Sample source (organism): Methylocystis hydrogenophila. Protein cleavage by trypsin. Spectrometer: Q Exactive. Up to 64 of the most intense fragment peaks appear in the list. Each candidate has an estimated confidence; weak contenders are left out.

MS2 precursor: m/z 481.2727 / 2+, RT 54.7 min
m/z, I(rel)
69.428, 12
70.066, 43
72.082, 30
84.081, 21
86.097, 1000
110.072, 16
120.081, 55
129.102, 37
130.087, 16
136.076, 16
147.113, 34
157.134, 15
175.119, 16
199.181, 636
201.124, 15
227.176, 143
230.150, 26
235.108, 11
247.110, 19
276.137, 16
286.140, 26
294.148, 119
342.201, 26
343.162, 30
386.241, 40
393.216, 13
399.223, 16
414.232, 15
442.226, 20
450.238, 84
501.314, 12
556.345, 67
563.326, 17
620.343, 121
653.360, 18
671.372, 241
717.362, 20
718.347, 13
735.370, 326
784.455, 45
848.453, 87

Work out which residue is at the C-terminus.
K = lysine.

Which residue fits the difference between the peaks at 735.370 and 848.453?
Here the gap is 113.083, a match for leucine or isoleucine (L/I) with its residue mass of 113.084.

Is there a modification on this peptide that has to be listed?
Yes, list oxidation on M8.

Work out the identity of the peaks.
72.082 -> V immonium | 84.081 -> K-NH3 immonium | 86.097 -> L/I immonium | 129.102 -> y1-H2O | 130.087 -> y1-NH3 | 147.113 -> y1 | 199.181 -> a2 | 227.176 -> b2 | 230.150 -> y2-CH4SO | 247.110 -> int(VM[Oxidation]) | 276.137 -> y2-H2O | 286.140 -> int(LDG) | 294.148 -> y2 | 342.201 -> b3 | 343.162 -> int(DGLG) | 386.241 -> y4-CH4SO | 393.216 -> y3 | 399.223 -> b4 | 450.238 -> y4 | 556.345 -> y6-CH4SO | 563.326 -> y5 | 620.343 -> y6 | 671.372 -> y7-CH4SO | 717.362 -> y7-H2O | 718.347 -> y7-NH3 | 735.370 -> y7 | 784.455 -> y8-CH4SO | 848.453 -> y8

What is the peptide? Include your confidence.
LLDGLGVM[Oxidation]K
Conf.: 99%

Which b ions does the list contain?
b2, b3 and b4.